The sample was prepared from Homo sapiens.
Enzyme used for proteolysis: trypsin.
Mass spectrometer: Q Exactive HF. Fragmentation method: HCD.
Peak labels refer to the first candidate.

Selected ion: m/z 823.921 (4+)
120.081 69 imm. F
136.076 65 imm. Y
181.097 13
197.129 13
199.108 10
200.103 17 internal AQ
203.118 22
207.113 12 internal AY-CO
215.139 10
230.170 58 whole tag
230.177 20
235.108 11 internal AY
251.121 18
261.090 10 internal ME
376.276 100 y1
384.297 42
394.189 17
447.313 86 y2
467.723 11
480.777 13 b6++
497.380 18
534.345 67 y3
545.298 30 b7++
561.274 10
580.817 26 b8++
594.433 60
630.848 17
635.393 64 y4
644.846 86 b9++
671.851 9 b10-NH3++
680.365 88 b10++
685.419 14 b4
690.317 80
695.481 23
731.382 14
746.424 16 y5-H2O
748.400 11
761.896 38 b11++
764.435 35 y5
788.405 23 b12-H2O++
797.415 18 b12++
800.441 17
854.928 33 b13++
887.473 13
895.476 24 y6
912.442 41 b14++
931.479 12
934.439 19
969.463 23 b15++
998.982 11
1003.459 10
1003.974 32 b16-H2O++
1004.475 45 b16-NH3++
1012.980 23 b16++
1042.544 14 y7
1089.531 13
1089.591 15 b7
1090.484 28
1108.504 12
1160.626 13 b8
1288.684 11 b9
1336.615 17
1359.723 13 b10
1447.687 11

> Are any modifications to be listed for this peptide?
Yes, as follows: a TMT 6/10/11-plex tag on the N-terminus and a TMT 6/10/11-plex tag on K25.

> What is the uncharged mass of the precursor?
By the relation M = (m/z − 1.00728) × 4, M is 3291.655 Da.

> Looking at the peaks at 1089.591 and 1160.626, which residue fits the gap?
Observed difference: 71.035. Matching residue: alanine (A). Residue mass: 71.037.

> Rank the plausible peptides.
1. [+229.1629]-RAVEFQEAQAYADDNSLLFMETSAK[+229.1629]	99%

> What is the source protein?
Ras-related protein Rab-5C (RAB5C, P51148), residues 142 to 166.

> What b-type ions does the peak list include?
b4, b6, b7, b8, b9, b10, b11, b12, b13, b14, b15 and b16.

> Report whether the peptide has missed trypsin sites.
The sequence shows 1: after R1.